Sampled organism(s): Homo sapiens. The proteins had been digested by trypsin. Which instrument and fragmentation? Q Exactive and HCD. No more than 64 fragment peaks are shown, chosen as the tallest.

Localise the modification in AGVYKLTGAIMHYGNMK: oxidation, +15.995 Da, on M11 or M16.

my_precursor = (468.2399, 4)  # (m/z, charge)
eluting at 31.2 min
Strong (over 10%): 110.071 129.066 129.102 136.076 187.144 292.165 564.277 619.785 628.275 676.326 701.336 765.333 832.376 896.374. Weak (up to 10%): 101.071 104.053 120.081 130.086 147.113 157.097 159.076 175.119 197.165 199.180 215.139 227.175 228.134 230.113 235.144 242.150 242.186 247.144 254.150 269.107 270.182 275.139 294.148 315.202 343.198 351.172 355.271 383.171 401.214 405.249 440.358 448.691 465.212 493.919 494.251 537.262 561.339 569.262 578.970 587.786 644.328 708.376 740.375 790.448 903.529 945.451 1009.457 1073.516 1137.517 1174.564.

It sits on M16: AGVYKLTGAIMHYGNM[Oxidation]K. Ion evidence (y4 at 465.212, y5 at 628.275 and y6 at 765.333) fits M16, not M11.

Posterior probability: 99%
Ion assignments: 101.071 a2 | 104.053 immonium M | 110.071 immonium H | 129.066 b2 | 129.102 y1-H2O | 130.086 y1-NH3 | 136.076 immonium Y | 147.113 y1 | 157.097 int. GV | 159.076 int. TG | 187.144 int. LT-CO | 215.139 int. LT | 228.134 b3 | 230.113 int. TGA | 242.150 int. GAI | 242.186 int. KL | 269.107 int. MH | 292.165 int. YK | 294.148 y2 | 343.198 int. LTGA | 351.172 y6-CH4SO++ | 383.171 y6++ | 401.214 y4-CH4SO | 405.249 int. YKL | 448.691 y7++ | 465.212 y4 | 493.919 y13+++ | 494.251 y13+++ 13C | 537.262 y10-CH4SO++ | 564.277 y5-CH4SO | 569.262 y10++ | 587.786 y11-CH4SO++ | 619.785 y11++ | 628.275 y5 | 644.328 y12-CH4SO++ | 676.326 y12++ | 701.336 y6-CH4SO | 708.376 y13-CH4SO++ | 740.375 y13++ | 765.333 y6 | 790.448 b8 | 832.376 y7-CH4SO | 896.374 y7 | 1009.457 y8 | 1073.516 y10-CH4SO | 1137.517 y10 | 1174.564 y11-CH4SO